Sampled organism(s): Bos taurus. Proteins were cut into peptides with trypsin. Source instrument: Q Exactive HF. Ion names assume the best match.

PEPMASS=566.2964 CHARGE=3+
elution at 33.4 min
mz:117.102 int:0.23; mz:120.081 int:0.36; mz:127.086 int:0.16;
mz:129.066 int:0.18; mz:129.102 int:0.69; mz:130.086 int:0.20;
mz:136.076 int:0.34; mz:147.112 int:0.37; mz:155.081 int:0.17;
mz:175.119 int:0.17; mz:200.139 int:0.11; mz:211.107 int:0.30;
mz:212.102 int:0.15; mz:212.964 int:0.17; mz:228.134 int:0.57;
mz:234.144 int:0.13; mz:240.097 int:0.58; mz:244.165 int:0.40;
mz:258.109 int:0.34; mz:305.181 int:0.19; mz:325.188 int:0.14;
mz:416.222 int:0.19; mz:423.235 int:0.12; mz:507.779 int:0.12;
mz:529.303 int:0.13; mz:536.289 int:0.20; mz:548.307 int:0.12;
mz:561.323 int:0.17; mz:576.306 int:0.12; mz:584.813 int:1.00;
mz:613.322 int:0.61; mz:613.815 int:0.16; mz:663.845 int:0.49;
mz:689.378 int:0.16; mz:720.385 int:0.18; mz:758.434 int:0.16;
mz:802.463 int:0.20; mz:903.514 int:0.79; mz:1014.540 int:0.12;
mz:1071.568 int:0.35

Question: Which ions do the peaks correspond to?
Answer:
147.11,y1
234.14,y2
305.18,y3
548.31,y5
758.43,y7
423.24,y8 2+
1071.57,y10
536.29,y10 2+
584.81,y11 2+
613.32,y12 2+
663.85,y13 2+
720.39,y14 2+
258.11,b2
129.10,y1-H2O
130.09,y1-NH3
576.31,y11-NH3 2+
240.10,b2-H2O
127.09,internal-GP-CO
155.08,internal-GP

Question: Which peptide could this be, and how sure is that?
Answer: EQITGPPESPIKDASK (high)
Likely co-fragmented peptide: VQTLQTALEK (2+, m/z 565.82): b2 228.13, y5 561.32, y6 689.38, y7 802.46, y8 903.51